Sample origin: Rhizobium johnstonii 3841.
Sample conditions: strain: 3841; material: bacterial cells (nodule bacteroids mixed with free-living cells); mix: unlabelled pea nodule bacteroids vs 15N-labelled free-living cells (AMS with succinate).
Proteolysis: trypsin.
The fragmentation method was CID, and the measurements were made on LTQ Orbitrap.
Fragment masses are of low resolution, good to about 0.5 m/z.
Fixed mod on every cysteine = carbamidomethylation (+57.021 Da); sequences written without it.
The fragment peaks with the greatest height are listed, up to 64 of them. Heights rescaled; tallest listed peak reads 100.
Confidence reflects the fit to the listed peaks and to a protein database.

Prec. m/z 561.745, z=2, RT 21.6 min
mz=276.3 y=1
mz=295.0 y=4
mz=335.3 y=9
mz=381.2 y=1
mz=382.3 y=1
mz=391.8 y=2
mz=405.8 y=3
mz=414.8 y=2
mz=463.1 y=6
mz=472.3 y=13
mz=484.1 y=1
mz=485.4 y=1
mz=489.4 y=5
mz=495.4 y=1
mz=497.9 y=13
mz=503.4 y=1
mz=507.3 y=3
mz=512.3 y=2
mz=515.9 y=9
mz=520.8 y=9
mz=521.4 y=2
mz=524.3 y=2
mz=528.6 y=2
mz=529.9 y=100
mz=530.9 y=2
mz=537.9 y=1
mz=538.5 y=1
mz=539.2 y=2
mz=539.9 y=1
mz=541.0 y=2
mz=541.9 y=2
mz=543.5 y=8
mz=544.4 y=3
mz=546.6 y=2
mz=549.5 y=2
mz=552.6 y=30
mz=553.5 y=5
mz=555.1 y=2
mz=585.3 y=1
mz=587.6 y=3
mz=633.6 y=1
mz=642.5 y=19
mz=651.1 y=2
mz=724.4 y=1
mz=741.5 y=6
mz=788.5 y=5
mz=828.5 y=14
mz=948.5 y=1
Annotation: 335.3 is y2 +CR; 472.3 is y3 +H; 642.5 is y5 +GL; 741.5 is y6 +V; 828.5 is y7 +S; 295.0 is b2 +M[Oxidation]M[Oxidation]; 788.5 is b7; 405.8 is y7-H2O(2+); 463.1 is b4-H2O; 552.6 is p-H2O(2+)
Match: M[Oxidation]M[Oxidation]SVGLHCR (confidence 99%)
Chemical formula: C43H75N15O14S3; Calculated mass: 1121.4780 Da; Explained intensity: 35%; Bond coverage: 5 of 8; Protein match: Chitooligosaccharide deacetylase (RL3587, Q1MDA1); Location: 254-262; Observed mass: 1121.475 Da